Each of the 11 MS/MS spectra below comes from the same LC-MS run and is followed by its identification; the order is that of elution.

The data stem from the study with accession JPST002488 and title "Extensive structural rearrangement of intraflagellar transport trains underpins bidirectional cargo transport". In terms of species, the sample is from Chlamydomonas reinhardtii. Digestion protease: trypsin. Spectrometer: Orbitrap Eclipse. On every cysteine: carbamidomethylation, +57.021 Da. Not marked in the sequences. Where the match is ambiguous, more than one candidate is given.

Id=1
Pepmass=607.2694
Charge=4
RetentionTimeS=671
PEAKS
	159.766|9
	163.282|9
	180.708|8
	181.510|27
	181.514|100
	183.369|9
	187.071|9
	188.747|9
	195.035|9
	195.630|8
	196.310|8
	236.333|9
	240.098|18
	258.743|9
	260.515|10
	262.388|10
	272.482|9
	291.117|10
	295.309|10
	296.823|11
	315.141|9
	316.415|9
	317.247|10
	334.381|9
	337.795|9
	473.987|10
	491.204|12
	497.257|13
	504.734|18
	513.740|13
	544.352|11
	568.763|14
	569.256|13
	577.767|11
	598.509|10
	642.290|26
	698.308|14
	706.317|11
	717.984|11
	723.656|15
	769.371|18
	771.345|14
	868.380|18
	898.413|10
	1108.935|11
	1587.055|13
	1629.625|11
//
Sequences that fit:
1. EQGKEQGEEQEQQESGQHGQR	90%
Precursor mass error: -0.2 ppm
Peak assignments: y_4 = 497.26, y_7 = 769.37, y_8 = 898.41, y_9^2 = 513.74, y_10^2 = 577.77, y_11^2 = 642.29, y_12^2 = 706.32, y_19^3 = 723.66, y_9-H2O^2 = 504.73, y_10-H2O^2 = 568.76, y_10-NH3^2 = 569.26, b_2-H2O = 240.10, b_8-H2O = 868.38

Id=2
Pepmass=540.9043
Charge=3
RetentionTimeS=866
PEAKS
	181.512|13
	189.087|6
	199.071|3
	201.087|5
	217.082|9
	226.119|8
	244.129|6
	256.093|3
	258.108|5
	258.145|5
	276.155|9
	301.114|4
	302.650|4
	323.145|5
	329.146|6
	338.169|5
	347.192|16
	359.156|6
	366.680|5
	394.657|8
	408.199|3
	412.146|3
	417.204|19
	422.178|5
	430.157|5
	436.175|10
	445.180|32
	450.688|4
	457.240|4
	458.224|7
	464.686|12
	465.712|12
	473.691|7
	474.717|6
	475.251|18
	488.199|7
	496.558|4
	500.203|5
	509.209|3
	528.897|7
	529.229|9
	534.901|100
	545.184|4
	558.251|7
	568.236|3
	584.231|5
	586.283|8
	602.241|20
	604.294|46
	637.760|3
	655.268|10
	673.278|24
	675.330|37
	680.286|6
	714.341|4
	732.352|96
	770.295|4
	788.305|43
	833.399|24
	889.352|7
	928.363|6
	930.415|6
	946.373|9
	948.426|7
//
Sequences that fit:
1. DKDEGGADTGAEQAEK	99%
Precursor mass error: -0.0 ppm
Peak assignments: y_2 = 276.16, y_3 = 347.19, y_4 = 475.25, y_5 = 604.29, y_5^2 = 302.65, y_6 = 675.33, y_6^2 = 338.17, y_7 = 732.35, y_7^2 = 366.68, y_8 = 833.40, y_8^2 = 417.20, y_9 = 948.43, y_9^2 = 474.72, b_2 = 244.13, b_3 = 359.16, b_4 = 488.20, b_6 = 602.24, b_7 = 673.28, b_8 = 788.31, b_8^2 = 394.66, b_9 = 889.35, b_9^2 = 445.18, b_10 = 946.37, b_10^2 = 473.69, b_11^2 = 509.21, b_13^2 = 637.76, y_2-H2O = 258.15, y_4-H2O = 457.24, y_4-NH3 = 458.22, y_5-H2O = 586.28, y_7-H2O = 714.34, y_8-H2O^2 = 408.20, y_9-H2O = 930.42, y_9-H2O^2 = 465.71, y_12-H2O^2 = 558.25, y_14-H2O^2 = 680.29, b_2-H2O = 226.12, b_6-H2O = 584.23, b_7-H2O = 655.27, b_8-H2O = 770.30, b_9-H2O^2 = 436.18, b_10-H2O = 928.36, b_10-H2O^2 = 464.69, b_11-H2O^2 = 500.20, parent-H2O^3 = 534.90, internal-DT-CO = 189.09, internal-DT-H2O = 199.07, internal-AE = 201.09, internal-DT = 217.08, internal-EQ = 258.11, internal-GGAD = 301.11, internal-AEQ = 329.15

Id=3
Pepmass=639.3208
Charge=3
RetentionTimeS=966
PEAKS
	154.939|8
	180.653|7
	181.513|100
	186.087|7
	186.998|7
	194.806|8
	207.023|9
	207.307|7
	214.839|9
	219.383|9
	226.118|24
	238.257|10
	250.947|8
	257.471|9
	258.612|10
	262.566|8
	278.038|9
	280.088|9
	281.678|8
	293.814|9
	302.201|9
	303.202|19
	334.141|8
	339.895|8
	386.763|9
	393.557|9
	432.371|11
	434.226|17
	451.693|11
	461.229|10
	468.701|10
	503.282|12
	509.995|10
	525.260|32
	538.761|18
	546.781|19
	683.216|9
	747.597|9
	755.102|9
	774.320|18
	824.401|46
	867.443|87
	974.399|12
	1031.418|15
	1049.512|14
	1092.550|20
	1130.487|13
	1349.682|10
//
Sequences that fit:
1. GQRPEQQPQPQQQGPGR	90%
Precursor mass error: -0.2 ppm
Peak assignments: y_8 = 867.44, y_8^2 = 434.23, y_10 = 1092.55, y_10^2 = 546.78, b_2 = 186.09, b_7 = 824.40, b_8^2 = 461.23, b_9 = 1049.51, b_9^2 = 525.26

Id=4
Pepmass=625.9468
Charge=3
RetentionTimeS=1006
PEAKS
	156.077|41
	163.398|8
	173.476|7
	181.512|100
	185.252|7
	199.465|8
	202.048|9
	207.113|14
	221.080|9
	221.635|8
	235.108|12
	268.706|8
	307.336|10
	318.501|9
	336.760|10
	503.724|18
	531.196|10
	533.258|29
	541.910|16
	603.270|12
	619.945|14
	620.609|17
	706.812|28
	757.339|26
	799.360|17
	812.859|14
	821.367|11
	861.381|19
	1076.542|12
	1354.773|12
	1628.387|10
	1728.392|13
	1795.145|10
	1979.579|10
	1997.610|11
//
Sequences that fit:
1. YAQTHAGYNAADKEAEH	90%
Precursor mass error: +0.1 ppm
Peak assignments: y_1 = 156.08, y_7 = 799.36, y_13^2 = 706.81, y_14^2 = 757.34, y_15^2 = 821.37, b_2 = 235.11, b_9^2 = 503.72, y_15-NH3^2 = 812.86, a_2 = 207.11, parent-H2O^3 = 619.95

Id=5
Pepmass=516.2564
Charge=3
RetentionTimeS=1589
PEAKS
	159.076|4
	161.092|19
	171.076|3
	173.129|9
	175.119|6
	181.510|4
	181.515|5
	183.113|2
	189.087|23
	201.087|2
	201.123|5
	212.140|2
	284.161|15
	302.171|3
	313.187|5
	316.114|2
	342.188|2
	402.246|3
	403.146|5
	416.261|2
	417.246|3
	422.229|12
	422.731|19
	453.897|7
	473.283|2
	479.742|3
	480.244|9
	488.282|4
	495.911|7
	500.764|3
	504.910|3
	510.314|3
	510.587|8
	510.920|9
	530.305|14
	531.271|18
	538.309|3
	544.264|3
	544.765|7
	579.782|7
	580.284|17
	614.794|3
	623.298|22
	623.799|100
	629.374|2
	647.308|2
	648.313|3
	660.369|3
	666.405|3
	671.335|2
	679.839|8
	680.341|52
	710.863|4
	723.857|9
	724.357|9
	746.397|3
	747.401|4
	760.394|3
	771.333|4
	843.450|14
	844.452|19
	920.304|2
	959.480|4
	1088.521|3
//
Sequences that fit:
1. TSISAEDPSKPCVR	99%
Precursor mass error: +1.1 ppm
Peak assignments: y_1 = 175.12, y_4 = 531.27, y_6 = 746.40, y_7 = 843.45, y_7^2 = 422.23, y_8^2 = 479.74, y_9^2 = 544.26, y_10^2 = 579.78, y_11^2 = 623.30, y_12^2 = 679.84, b_2 = 189.09, b_3 = 302.17, b_2-H2O = 171.08, b_3-H2O = 284.16, a_2 = 161.09, internal-PSK = 313.19, internal-AED = 316.11, internal-SAED = 403.15

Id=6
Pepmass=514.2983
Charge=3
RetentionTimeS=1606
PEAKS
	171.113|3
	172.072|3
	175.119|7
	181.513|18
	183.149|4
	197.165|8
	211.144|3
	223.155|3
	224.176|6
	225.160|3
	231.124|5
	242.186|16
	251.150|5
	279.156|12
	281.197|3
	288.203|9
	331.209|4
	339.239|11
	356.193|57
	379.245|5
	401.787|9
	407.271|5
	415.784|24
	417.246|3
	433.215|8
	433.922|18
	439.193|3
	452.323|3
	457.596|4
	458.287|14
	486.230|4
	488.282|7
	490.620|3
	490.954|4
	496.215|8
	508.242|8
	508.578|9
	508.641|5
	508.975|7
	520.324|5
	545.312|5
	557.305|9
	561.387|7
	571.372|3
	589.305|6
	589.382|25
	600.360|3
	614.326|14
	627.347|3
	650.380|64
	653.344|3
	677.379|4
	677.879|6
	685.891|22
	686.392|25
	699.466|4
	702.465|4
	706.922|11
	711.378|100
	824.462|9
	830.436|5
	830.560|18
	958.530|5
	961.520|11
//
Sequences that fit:
1. AVGNIKKDNIAEIR	90%
Precursor mass error: -0.1 ppm
Peak assignments: y_1 = 175.12, y_2 = 288.20, y_3 = 417.25, y_4 = 488.28, y_7 = 830.44, y_8 = 958.53, y_10^2 = 600.36, y_12^2 = 685.89, y_12^3 = 457.60, y_13^3 = 490.62, b_2 = 171.11, b_12^2 = 627.35, y_12-NH3^2 = 677.38, y_13^3 isotope = 490.95, y_12^2 isotope = 686.39
Probably co-isolated: KLPIKHIPGPEGVR, 3+, precursor 514.32. Ions: b_2 = 242.19, y_3 = 331.21, b_3 = 339.24, b_4 = 452.32, y_5 = 557.31, y_6 = 614.33, y_7 = 711.38, y_8 = 824.46, b_7 = 830.56, y_9 = 961.52

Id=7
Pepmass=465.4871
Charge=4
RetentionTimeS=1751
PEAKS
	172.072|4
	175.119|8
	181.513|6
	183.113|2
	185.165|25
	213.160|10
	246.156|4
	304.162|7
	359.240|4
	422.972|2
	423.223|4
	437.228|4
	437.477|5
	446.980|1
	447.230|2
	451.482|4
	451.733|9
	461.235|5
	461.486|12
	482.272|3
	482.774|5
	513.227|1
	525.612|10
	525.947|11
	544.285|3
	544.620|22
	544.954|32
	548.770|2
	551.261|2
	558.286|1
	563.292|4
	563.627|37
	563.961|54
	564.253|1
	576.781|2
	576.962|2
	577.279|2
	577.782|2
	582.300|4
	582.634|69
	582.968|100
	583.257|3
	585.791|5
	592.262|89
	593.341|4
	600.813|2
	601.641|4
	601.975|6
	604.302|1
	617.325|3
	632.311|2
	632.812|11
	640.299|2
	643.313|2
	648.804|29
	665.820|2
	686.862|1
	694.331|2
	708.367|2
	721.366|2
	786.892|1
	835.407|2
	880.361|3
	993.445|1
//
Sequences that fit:
1. GGGGGGQRGPDRVDAYLAR	90%
Precursor mass error: -0.1 ppm
Peak assignments: y_1 = 175.12, y_2 = 246.16, y_3 = 359.24, y_5 = 593.34, y_6 = 708.37, y_8^2 = 482.27, y_15^3 = 544.29, y_16^3 = 563.29, y_17^3 = 582.30, b_3 = 172.07, parent-NH3^4 = 461.24

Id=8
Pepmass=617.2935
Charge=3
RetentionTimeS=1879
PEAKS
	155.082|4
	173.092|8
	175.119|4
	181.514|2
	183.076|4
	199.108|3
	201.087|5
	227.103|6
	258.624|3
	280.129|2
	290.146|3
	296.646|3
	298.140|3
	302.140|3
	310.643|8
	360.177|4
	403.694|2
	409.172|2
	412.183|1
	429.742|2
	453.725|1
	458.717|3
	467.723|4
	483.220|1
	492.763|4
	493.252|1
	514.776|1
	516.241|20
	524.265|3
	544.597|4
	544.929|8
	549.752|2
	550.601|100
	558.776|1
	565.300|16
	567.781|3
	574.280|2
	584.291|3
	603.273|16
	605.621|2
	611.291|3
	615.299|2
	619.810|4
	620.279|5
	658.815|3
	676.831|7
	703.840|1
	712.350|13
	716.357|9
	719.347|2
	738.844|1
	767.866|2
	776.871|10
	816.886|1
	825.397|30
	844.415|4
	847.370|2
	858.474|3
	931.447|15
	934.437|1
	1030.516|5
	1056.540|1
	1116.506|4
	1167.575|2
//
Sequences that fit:
1. EAPEANAHVSQLSPEDR	99%
Precursor mass error: -0.8 ppm
Peak assignments: y_1 = 175.12, y_2 = 290.15, y_4 = 516.24, y_4^2 = 258.62, y_5 = 603.27, y_5^2 = 302.14, y_6 = 716.36, y_7 = 844.42, y_8 = 931.45, y_9 = 1030.52, y_10 = 1167.58, y_10^2 = 584.29, y_11^2 = 619.81, y_12^2 = 676.83, y_13^2 = 712.35, y_14^2 = 776.87, y_15^2 = 825.40, y_15^3 = 550.60, y_16^3 = 574.28, b_2 = 201.09, b_3 = 298.14, y_13-NH3^2 = 703.84, y_14-H2O^2 = 767.87, y_15-NH3^2 = 816.89, b_2-H2O = 183.08, b_3-H2O = 280.13, b_4-H2O = 409.17, b_11-H2O = 1116.51, b_12-H2O^2 = 615.30, b_13-H2O^2 = 658.82, a_2 = 173.09, parent-H2O^3 = 611.29, internal-PE-CO = 199.11, internal-PE = 227.10, internal-PEAN = 412.18, internal-PEANA = 483.22, internal-PEANAH = 620.28

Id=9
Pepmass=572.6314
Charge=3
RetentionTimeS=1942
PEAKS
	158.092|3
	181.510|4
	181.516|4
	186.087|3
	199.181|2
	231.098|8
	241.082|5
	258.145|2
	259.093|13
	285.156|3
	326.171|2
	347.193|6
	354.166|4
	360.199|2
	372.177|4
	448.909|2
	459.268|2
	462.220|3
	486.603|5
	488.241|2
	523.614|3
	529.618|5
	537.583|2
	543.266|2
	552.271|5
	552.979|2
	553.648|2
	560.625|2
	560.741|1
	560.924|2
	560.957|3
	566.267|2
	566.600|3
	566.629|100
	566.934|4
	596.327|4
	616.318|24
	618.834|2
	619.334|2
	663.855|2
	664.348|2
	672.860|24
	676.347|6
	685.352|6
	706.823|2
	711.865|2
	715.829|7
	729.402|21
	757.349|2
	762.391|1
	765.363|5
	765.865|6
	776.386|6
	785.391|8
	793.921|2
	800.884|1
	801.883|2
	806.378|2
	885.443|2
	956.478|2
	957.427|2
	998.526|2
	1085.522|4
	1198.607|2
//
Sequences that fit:
1. EEIIKQLREDDAEK	99%
Precursor mass error: -0.8 ppm
Peak assignments: y_3 = 347.19, y_4 = 462.22, y_8^2 = 488.24, y_9^2 = 552.27, y_10^2 = 616.32, y_11^2 = 672.86, y_11^3 = 448.91, y_12^2 = 729.40, y_12^3 = 486.60, y_13^2 = 793.92, y_13^3 = 529.62, b_2 = 259.09, b_3 = 372.18, b_11^2 = 685.35, b_13^2 = 785.39, y_2-H2O = 258.15, y_9-H2O = 1085.52, y_9-H2O^2 = 543.27, y_11-H2O^2 = 663.86, y_11-NH3^2 = 664.35, b_2-H2O = 241.08, b_3-H2O = 354.17, b_5-NH3 = 596.33, b_10-H2O^2 = 618.83, b_11-H2O^2 = 676.35, b_12-H2O^2 = 711.87, b_13-H2O^2 = 776.39, a_2 = 231.10, parent-H2O^3 = 566.63, b_10-H2O^2 isotope = 619.33

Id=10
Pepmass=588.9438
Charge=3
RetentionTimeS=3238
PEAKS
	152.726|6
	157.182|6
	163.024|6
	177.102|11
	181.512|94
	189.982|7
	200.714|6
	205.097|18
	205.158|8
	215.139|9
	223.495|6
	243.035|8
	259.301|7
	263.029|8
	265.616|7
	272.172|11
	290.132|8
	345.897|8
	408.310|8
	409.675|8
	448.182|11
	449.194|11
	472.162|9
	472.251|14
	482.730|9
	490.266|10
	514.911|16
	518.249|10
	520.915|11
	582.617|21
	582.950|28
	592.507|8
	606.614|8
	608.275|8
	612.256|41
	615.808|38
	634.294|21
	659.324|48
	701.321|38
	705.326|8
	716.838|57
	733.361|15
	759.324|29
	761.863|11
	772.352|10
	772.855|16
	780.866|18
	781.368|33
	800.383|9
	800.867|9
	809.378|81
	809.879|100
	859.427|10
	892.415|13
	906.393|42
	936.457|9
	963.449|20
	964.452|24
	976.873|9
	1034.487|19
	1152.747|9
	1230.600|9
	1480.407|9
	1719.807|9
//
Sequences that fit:
1. FGQDSPVKFFYCNR	99%
Precursor mass error: +0.3 ppm
Peak assignments: y_3 = 449.19, y_4 = 612.26, y_5 = 759.32, y_6 = 906.39, y_7 = 1034.49, y_9 = 1230.60, y_9^2 = 615.81, y_10^2 = 659.32, y_11^2 = 716.84, y_12^2 = 780.87, y_12^3 = 520.92, y_13^2 = 809.38, b_2 = 205.10, b_4 = 448.18, b_8 = 859.43, y_12-NH3^2 = 772.35, y_13-NH3^2 = 800.87, a_2 = 177.10, y_12-NH3^2 isotope = 772.86, y_12^2 isotope = 781.37, y_13^2 isotope = 809.88

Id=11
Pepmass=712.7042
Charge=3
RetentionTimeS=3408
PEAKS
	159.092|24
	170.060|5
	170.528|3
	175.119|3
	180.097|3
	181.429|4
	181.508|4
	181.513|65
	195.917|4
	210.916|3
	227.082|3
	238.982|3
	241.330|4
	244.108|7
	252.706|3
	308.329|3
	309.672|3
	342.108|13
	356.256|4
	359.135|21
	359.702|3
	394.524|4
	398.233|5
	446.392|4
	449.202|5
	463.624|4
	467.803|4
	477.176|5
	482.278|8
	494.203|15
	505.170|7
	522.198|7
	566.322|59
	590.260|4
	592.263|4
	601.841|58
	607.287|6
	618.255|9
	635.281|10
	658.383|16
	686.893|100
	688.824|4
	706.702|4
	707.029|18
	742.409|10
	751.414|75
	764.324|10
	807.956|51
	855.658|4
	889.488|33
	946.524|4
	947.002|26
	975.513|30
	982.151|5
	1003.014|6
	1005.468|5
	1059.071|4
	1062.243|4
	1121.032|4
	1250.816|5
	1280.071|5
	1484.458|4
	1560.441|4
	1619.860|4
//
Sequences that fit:
1. WGDYLEGLAPAPAPQAPARR	99%
Precursor mass error: -0.2 ppm
Peak assignments: y_1 = 175.12, y_7^2 = 398.23, y_9^2 = 482.28, y_11^2 = 566.32, y_12^2 = 601.84, y_13^2 = 658.38, y_14^2 = 686.89, y_15^2 = 751.41, y_16^2 = 807.96, y_17^2 = 889.49, y_18^2 = 947.00, y_19^2 = 975.51, b_2 = 244.11, b_3 = 359.14, b_4 = 522.20, b_5 = 635.28, b_6 = 764.32, b_9 = 1005.47, y_9-NH3 = 946.52, y_15-H2O^2 = 742.41, a_4 = 494.20, a_5 = 607.29, parent-H2O^3 = 706.70, parent-NH3^3 = 707.03, internal-GDYL = 449.20, imm(W) = 159.09